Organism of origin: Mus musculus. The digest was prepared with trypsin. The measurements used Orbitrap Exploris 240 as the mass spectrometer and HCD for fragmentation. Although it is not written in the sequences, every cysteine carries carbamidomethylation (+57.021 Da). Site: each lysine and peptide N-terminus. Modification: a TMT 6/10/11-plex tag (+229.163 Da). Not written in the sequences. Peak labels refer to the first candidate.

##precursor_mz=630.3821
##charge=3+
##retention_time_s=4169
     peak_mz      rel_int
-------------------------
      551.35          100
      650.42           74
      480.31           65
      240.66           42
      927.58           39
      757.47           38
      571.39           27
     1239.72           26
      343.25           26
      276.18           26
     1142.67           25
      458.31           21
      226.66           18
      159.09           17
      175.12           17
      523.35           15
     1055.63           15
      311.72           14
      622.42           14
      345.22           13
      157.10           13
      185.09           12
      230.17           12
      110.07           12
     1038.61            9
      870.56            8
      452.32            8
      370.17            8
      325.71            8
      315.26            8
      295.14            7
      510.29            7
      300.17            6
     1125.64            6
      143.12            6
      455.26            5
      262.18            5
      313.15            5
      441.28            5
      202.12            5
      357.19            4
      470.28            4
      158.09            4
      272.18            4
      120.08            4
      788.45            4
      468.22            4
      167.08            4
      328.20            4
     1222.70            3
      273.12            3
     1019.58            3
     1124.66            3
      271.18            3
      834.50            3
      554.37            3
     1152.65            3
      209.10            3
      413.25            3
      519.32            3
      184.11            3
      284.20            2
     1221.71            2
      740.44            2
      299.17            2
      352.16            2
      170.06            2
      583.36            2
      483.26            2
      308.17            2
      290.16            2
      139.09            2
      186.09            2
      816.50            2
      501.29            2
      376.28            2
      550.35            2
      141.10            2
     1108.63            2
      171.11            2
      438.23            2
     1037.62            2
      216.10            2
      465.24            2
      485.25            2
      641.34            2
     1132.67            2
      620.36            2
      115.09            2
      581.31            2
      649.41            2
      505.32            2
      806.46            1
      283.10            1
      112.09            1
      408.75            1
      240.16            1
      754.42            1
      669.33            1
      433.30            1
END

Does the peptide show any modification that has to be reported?
None.

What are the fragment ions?
175.12: y1+ +R, 345.22: y3+ +GL, 458.31: y4+ +L, 571.39: y5+ +L, 757.47: y6+ +W, 870.56: y7+ +L, 927.58: y8+ +G, 1055.63: y9+ +Q, 1142.67: y10+ +S, 1239.72: y11+ +P, 620.36: y11++, 343.25: b1+ +L, 480.31: b2+ +H, 240.66: b2++, 551.35: b3+ +A, 276.18: b3++, 650.42: b4+ +V, 325.71: b4++, 834.50: b6+ +PS, 1019.58: b8+ +QG, 510.29: b8++, 1132.67: b9+ +L, 158.09: y1-NH3+, 271.18: y2-NH3+, 328.20: y3-NH3+, 441.28: y4-NH3+, 554.37: y5-NH3+, 740.44: y6-NH3+, 1038.61: y9-NH3+, 1124.66: y10-H2O+, 1125.64: y10-NH3+, 1221.71: y11-H2O+, 1222.70: y11-NH3+, 816.50: b6-H2O+, 408.75: b6-H2O++, 501.29: b8-H2O++, 315.26: a1+, 452.32: a2+, 523.35: a3+, 622.42: a4+, 143.12: int(AV-CO), 157.10: int(PS-CO), 167.08: int(PS-H2O), 171.11: int(AV), 185.09: int(PS), 186.09: int(QG), 209.10: int(HA), 216.10: int(SQ), 272.18: int(LW-CO), 273.12: int(SQG), 284.20: int(LLG), 295.14: int(PSQ-H2O), 299.17: int(QGL), 300.17: int(LW), 308.17: int(HAV), 313.15: int(PSQ), 357.19: int(GLW), 370.17: int(PSQG), 413.25: int(LWL), 470.28: int(GLWL), 483.26: int(PSQGL), 485.25: int(QGLW), 669.33: int(PSQGLW), 110.07: H immonium, 112.09: R-NH3 immonium, 159.09: W immonium, 230.17: cleaved tag

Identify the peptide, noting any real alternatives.
  LHAVPSQGLWLLGLR, probability 0.99